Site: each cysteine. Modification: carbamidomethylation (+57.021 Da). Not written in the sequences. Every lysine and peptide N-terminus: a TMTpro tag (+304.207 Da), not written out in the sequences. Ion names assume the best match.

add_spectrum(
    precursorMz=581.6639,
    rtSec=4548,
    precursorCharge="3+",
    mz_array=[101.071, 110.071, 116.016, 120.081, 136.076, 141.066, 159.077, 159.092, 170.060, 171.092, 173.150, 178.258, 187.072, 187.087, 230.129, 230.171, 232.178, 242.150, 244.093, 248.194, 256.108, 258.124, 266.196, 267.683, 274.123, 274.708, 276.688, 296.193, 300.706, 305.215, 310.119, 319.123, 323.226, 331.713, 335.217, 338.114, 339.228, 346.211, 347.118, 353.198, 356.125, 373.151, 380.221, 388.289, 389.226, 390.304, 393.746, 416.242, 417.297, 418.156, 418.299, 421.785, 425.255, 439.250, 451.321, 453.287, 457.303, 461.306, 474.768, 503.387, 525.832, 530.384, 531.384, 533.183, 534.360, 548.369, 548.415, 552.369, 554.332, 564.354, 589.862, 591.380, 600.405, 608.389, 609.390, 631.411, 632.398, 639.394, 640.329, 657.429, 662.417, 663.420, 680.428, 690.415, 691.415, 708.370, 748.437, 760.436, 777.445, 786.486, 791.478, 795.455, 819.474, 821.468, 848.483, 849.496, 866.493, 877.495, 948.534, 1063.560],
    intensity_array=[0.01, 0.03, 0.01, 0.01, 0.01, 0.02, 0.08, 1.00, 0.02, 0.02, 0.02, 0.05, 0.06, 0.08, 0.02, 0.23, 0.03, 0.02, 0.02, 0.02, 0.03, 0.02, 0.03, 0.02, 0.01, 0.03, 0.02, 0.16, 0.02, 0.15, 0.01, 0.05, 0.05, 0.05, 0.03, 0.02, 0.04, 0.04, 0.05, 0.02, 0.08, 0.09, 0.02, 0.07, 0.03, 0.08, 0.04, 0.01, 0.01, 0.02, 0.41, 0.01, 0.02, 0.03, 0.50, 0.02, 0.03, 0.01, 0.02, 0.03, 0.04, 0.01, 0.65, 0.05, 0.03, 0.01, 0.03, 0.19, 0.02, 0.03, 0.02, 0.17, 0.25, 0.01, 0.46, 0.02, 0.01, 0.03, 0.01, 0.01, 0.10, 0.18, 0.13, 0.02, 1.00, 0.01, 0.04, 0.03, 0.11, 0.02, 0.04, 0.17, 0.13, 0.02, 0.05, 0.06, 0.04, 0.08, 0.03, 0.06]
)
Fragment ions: 451.321 (y(1)), 552.369 (y(2)), 276.688 (y(2)++), 609.390 (y(3)), 680.428 (y(4)), 795.455 (y(5)), 866.493 (y(6)), 418.299 (b(1)), 531.384 (b(2)), 691.415 (b(3)), 877.495 (b(4)), 948.534 (b(5)), 1063.560 (b(6)), 534.360 (y(2)-H2O), 267.683 (y(2)-H2O++), 591.380 (y(3)-H2O), 296.193 (y(3)-H2O++), 662.417 (y(4)-H2O), 331.713 (y(4)-H2O++), 777.445 (y(5)-H2O), 389.226 (y(5)-H2O++), 848.483 (y(6)-H2O), 390.304 (a(1)), 503.387 (a(2)), 663.420 (a(3)), 849.496 (a(4)), 141.066 (int. GT-H2O), 159.077 (int. GT), 187.072 (int. AD), 230.129 (int. WA-CO), 244.093 (int. DAG), 258.124 (int. WA), 274.123 (int. LC), 319.123 (int. CW-CO), 347.118 (int. CW), 373.151 (int. WAD), 418.156 (int. CWA), 533.183 (int. CWAD), 159.092 (W immonium), 305.215 (cleaved tag)
Likeliest peptide: LLCWADAGTK
Estimated probability: 99%
PTMs: only the fixed ones
Molecular formula: C66[13C]14H129N15[15N]4O21S
Monoisotopic mass: 1741.9682 Da
Mass error: +0.9 ppm
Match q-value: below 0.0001
Precursor neutral mass: 1741.970 Da
Order not fixed by the main ion series: none

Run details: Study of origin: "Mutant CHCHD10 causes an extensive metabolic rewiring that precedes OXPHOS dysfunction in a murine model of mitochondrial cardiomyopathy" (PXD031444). Species sampled: Mus musculus. Recorded for this sample: material: heart. The digesting enzyme was trypsin. The peptide ions were fragmented by HCD; the mass spectrometer was Orbitrap Fusion Lumos.